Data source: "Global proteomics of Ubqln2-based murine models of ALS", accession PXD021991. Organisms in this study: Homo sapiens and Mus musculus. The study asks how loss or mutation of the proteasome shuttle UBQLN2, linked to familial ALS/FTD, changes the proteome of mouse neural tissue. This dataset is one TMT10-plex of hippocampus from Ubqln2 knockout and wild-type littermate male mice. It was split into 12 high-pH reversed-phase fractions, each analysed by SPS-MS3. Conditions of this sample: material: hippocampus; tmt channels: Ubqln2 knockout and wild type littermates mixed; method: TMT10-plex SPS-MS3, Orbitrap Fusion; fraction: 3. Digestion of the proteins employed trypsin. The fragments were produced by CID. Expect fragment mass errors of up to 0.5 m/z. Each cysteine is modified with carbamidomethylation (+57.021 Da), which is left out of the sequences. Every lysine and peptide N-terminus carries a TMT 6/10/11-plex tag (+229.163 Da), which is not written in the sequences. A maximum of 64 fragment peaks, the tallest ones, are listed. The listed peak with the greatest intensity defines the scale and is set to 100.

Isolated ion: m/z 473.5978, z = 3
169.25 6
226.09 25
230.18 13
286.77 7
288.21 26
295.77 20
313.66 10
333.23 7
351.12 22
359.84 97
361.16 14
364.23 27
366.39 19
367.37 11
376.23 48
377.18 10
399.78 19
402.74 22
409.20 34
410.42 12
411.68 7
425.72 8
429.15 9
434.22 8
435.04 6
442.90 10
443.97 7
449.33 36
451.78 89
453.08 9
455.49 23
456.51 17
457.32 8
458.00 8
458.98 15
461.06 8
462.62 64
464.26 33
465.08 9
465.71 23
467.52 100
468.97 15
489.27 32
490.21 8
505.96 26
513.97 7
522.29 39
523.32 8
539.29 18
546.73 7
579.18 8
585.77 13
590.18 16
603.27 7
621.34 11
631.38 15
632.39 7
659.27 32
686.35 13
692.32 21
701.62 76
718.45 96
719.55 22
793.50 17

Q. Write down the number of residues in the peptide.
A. Length: 10 residues.

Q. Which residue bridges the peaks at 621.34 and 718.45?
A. The interval measures 97.11 and matches proline (P), residue mass 97.05.

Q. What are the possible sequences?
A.
1. MDPQPVLPHR - secure

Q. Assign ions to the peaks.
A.
* 409.20 = y3
* 522.29 = y4
* 621.34 = y5
* 718.45 = y6
* 359.84 = y6²⁺
* 361.16 = b1
* 399.78 = b5²⁺
* 449.33 = b6²⁺
* 505.96 = b7²⁺
* 333.23 = a1
* 467.52 = precursor-H2O³⁺
* 523.32 = y4 13C
* 719.55 = y6 13C

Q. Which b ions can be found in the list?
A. b1, b5, b6 and b7.